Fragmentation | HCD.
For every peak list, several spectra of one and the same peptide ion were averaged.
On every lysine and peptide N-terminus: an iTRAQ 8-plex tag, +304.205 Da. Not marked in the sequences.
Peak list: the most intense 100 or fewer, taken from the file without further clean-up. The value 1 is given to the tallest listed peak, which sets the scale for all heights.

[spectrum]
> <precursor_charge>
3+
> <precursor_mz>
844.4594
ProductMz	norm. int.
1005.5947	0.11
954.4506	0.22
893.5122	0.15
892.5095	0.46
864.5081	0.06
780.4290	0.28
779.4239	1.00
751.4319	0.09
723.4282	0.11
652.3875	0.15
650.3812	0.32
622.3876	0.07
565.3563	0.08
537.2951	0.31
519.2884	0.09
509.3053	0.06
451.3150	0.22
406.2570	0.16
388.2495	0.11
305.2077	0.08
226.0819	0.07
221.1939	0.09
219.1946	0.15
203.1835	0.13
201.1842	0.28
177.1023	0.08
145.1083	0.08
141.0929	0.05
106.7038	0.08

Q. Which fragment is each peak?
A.
305.21  cleaved tag
406.26  b1
451.32  y1
509.31  a2
519.29  b2-H2O
537.30  b2
565.36  y2
622.39  a3
650.38  b3
652.39  y3
723.43  y4
751.43  a4
779.42  b4
780.43  b4 isotope
864.51  a5
892.51  b5
893.51  b5 isotope
1005.59  b6

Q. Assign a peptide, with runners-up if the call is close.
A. TMLELLNQLDGFEASNK
How sure: very strong, 99%

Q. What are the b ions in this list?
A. b1, b2, b3, b4, b5 and b6.

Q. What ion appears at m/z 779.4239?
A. The peak at m/z 779.4239 is assigned to b4, which represents the first 4 residues (TMLE), charge 1+.

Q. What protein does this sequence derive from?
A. 26S proteasome regulatory subunit 8 homolog A (RPT6A, Q9C5U3), residues 285 to 301 (not unique: other genes encoding it, 1).

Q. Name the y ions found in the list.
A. y1, y2, y3 and y4.